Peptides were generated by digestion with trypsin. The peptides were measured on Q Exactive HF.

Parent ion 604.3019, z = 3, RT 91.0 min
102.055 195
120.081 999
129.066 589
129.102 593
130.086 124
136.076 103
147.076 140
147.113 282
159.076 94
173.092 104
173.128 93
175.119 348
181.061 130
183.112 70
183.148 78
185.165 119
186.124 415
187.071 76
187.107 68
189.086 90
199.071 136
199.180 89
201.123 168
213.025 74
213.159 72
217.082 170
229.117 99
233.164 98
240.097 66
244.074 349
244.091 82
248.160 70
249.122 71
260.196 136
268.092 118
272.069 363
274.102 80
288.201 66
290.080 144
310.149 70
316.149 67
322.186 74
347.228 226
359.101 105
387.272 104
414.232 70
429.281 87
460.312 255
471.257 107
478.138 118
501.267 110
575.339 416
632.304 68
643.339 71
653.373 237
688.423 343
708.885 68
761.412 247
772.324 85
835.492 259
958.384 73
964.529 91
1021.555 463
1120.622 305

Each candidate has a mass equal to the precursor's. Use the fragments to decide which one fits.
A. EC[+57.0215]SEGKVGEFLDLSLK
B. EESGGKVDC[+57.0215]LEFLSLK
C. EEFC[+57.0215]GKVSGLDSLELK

Selected: A, EC[+57.0215]SEGKVGEFLDLSLK. b and y ions matched to peaks: 13 for A, 4 for B and 2 for C.

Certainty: 99%
Fragment matches: {"y1": 147.11, "y2": 260.20, "y3": 347.23, "y4": 460.31, "y5": 575.34, "y6": 688.42, "y7": 835.49, "y8": 964.53, "y9": 1021.56, "y10": 1120.62, "y12²⁺": 653.37, "y14²⁺": 761.41, "b2": 290.08, "y1-H2O": 129.10, "y1-NH3": 130.09, "y13-H2O²⁺": 708.89, "b2-H2O": 272.07, "b3-H2O": 359.10, "b7-H2O": 772.32, "b9-H2O": 958.38, "a1": 102.06, "int EG-CO": 159.08, "int LS-CO": 173.13, "int LS-H2O": 183.11, "int GK": 186.12, "int EG": 187.07, "int SE-CO": 189.09, "int SE-H2O": 199.07, "int LS": 201.12, "int SE": 217.08, "int LD": 229.12, "int SEG": 274.10, "int DLS": 316.15, "int EGKV": 414.23, "imm. F": 120.08}